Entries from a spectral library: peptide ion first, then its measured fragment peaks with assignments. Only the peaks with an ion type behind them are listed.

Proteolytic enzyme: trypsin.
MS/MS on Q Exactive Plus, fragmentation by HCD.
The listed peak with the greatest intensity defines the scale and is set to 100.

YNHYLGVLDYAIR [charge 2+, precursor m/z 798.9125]
1319.713; 3 y11
1182.644; 37 y10
1019.588; 51 y9
906.504; 37 y8
849.483; 7 y7
790.390; 4 precursor-NH3²⁺
750.417; 10 y6
691.318; 3 b5
660.356; 4 y11²⁺
637.326; 3 y5
578.234; 11 b4
561.214; 4 b4-NH3
550.241; 4 a4
522.302; 38 y4
415.172; 50 b3
398.145; 27 b3-NH3
397.161; 20 b3-H2O
359.238; 3 y3
301.129; 20 int HY
273.135; 21 int HY-CO
271.176; 4 y2-NH3
252.109; 12 int NH
175.119; 43 y1
171.112; 8 int LG
158.092; 4 y1-NH3
157.097; 3 int GV
143.118; 7 int LG-CO
136.075; 36 imm Y
129.102; 15 int GV-CO
110.071; 100 imm H
How sure: 99%

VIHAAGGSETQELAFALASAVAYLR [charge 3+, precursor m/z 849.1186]
1364.683; 23 b14
1293.650; 17 b13
1181.672; 77 y11
1180.563; 50 b12
1051.513; 16 b11
1034.599; 88 y10
963.560; 98 y9
923.458; 20 b10
905.447; 18 b10-H2O
822.408; 41 b9
804.396; 18 b9-H2O
692.408; 93 y6
682.847; 26 b14²⁺
647.323; 21 b13²⁺
621.371; 44 y5
606.337; 17 b7
590.781; 64 b12²⁺
581.781; 17 b12-H2O²⁺
526.261; 26 b11²⁺
522.304; 58 y4
517.258; 23 b11-H2O²⁺
492.293; 24 b5
462.232; 9 b10²⁺
453.228; 20 b10-H2O²⁺
451.266; 39 y3
421.255; 27 b4
359.157; 24 int ETQ
350.219; 36 b3
288.203; 22 y2
277.155; 9 int YL
272.160; 9 int LAS
271.176; 24 y2-NH3
258.108; 39 int QE
254.149; 26 int LAS-H2O
243.134; 17 int EL
242.150; 20 int AVA
240.097; 9 int QE-H2O
235.108; 20 int AY
230.114; 51 int TQ
219.112; 37 int AF
215.139; 19 int EL-CO
212.104; 26 int TQ-H2O
209.104; 16 int HA
191.118; 24 int AF-CO
175.119; 100 y1
How sure: 95%

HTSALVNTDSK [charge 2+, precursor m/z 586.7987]
1035.526; 1 y10
934.483; 4 y9
921.447; 1 b9-H2O
663.334; 1 y6
609.334; 2 b6
578.288; 1 precursor-NH3²⁺
577.796; 2 precursor-H2O²⁺
564.260; 5 y5
547.243; 1 y5-NH3
546.256; 1 y5-H2O
510.268; 2 b5
450.221; 2 y4
397.179; 1 b4
349.171; 1 y3
272.161; 2 int SAL
239.114; 17 b2
234.145; 16 y2
221.104; 2 b2-H2O
216.135; 4 y2-H2O
211.119; 5 a2
185.128; 2 int AL
157.133; 3 int AL-CO
147.113; 10 y1
130.086; 9 y1-NH3
129.103; 19 y1-H2O
110.072; 100 imm H
101.107; 1 imm K
87.056; 2 imm N
86.097; 11 imm L/I
84.081; 17 imm K-NH3
How sure: 99%

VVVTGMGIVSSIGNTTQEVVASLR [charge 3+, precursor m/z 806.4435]
1274.672; 33 y12
1257.656; 18 y12-NH3
1217.636; 9 y11
1103.609; 17 y10
1002.556; 40 y9
901.510; 41 y8
884.486; 10 y8-NH3
773.449; 41 y7
757.424; 13 b8
545.341; 45 y5
446.271; 56 y4
381.251; 5 b4-H2O
375.235; 36 y3
357.214; 6 int VVTG
347.138; 5 int TGMG
298.213; 17 b3
288.203; 13 y2
258.144; 15 int VTG
240.133; 19 int VTG-H2O
230.114; 15 int TQ
229.118; 11 int EV
216.097; 6 int NT
201.123; 40 int VT
199.144; 100 b2
175.119; 43 y1
173.128; 29 int VT-CO
171.149; 94 a2
171.112; 11 int GI
How sure: 99%

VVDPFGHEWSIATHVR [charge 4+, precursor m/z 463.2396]
1098.568; 17 y9
969.522; 26 y8
783.449; 32 y7
696.416; 16 y6
583.331; 86 y5
568.252; 14 int PFGHE
565.318; 9 y5-H2O
512.293; 43 y4
471.201; 4 int FGHE
439.205; 5 int PFGH
394.221; 9 y3-NH3
342.155; 12 int FGH
324.130; 22 int GHE
310.151; 12 int ATH
306.120; 9 int GHE-H2O
292.169; 5 y5²⁺
274.188; 19 y2
256.651; 10 y4²⁺
206.127; 14 y3²⁺
199.144; 22 b2
175.119; 41 y1
171.149; 100 a2
159.091; 34 imm W
How sure: 99%